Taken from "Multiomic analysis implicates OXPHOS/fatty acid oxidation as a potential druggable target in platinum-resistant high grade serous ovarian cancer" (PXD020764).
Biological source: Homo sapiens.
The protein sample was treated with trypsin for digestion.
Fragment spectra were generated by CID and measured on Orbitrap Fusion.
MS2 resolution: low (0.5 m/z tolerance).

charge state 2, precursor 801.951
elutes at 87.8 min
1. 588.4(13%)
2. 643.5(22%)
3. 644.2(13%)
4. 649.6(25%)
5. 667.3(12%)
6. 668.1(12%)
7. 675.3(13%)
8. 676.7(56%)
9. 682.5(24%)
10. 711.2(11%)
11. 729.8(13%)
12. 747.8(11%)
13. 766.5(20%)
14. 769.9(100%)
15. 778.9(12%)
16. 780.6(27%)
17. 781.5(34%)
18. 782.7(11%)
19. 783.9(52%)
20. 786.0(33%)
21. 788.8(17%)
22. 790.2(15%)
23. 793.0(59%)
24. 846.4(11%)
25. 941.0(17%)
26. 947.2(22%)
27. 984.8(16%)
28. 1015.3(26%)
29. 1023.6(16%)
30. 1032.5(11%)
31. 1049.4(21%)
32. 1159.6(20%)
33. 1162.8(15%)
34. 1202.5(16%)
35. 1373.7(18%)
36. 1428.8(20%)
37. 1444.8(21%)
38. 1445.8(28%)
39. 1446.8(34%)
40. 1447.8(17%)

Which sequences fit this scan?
{"[TMT6plex]-PNFSGNWK[Acetyl]IIR": "99%"}

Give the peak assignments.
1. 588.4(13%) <b_3>
2. 643.5(22%) <n/a>
3. 644.2(13%) <n/a>
4. 649.6(25%) <n/a>
5. 667.3(12%) <n/a>
6. 668.1(12%) <n/a>
7. 675.3(13%) <b_4>
8. 676.7(56%) <n/a>
9. 682.5(24%) <n/a>
10. 711.2(11%) <n/a>
11. 729.8(13%) <n/a>
12. 747.8(11%) <n/a>
13. 766.5(20%) <n/a>
14. 769.9(100%) <n/a>
15. 778.9(12%) <n/a>
16. 780.6(27%) <n/a>
17. 781.5(34%) <n/a>
18. 782.7(11%) <n/a>
19. 783.9(52%) <n/a>
20. 786.0(33%) <n/a>
21. 788.8(17%) <n/a>
22. 790.2(15%) <n/a>
23. 793.0(59%) <precursor-H2O 2+>
24. 846.4(11%) <b_6>
25. 941.0(17%) <n/a>
26. 947.2(22%) <n/a>
27. 984.8(16%) <n/a>
28. 1015.3(26%) <n/a>
29. 1023.6(16%) <n/a>
30. 1032.5(11%) <b_7>
31. 1049.4(21%) <n/a>
32. 1159.6(20%) <n/a>
33. 1162.8(15%) <y_9>
34. 1202.5(16%) <b_8>
35. 1373.7(18%) <n/a>
36. 1428.8(20%) <b_10>
37. 1444.8(21%) <n/a>
38. 1445.8(28%) <n/a>
39. 1446.8(34%) <n/a>
40. 1447.8(17%) <n/a>

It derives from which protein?
Cellular retinoic acid-binding protein 2 (CRABP2, P29373), residues 2 to 12.

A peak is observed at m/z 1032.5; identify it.
m/z 1032.5 is assigned as b_7, that is, the first 7 residues (PNFSGNW), charge 1+.